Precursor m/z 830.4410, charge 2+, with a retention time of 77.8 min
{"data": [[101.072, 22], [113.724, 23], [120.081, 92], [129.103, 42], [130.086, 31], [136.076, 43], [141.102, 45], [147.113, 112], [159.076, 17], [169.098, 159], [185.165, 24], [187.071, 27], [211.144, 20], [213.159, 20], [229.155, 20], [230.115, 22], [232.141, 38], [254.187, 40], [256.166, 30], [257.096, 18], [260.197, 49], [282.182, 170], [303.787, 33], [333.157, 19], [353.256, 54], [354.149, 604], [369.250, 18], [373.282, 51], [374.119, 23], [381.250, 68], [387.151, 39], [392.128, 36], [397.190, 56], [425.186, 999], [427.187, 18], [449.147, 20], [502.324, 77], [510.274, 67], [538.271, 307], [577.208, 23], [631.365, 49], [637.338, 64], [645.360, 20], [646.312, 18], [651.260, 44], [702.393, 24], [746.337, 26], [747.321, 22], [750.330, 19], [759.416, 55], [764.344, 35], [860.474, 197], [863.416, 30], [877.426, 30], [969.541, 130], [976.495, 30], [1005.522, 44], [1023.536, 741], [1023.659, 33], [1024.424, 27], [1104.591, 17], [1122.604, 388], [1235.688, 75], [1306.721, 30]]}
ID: C(+39.99)LPALVYTQEELLK
Probability correct: 75%
Peak assignments: [(101.072, "imm. Q"), (129.103, "y1-H2O"), (130.086, "y1-NH3"), (136.076, "imm. Y"), (141.102, "internal PA-CO"), (147.113, "y1"), (169.098, "internal PA"), (185.165, "internal LV-CO"), (211.144, "internal LP"), (213.159, "internal LV"), (230.115, "internal TQ"), (257.096, "b2"), (260.197, "y2"), (282.182, "internal LPA"), (354.149, "b3"), (373.282, "y3"), (381.250, "internal PALV"), (387.151, "internal QEE"), (397.190, "a4"), (425.186, "b4"), (502.324, "y4"), (510.274, "a5"), (538.271, "b5"), (631.365, "y5"), (637.338, "b6"), (645.360, "y11-NH3^2"), (702.393, "y12^2"), (860.474, "y7"), (1005.522, "y8-H2O"), (1023.536, "y8"), (1104.591, "y9-H2O"), (1122.604, "y9"), (1235.688, "y10"), (1306.721, "y11")]

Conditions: In terms of species, the sample is from Actinia fragacea. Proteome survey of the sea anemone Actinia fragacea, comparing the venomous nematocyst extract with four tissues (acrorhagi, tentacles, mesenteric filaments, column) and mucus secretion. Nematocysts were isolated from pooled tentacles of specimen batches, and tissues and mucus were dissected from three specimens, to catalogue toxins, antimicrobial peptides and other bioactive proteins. Proteolysis was carried out with trypsin. Instrument: Q Exactive HF; fragmentation: HCD.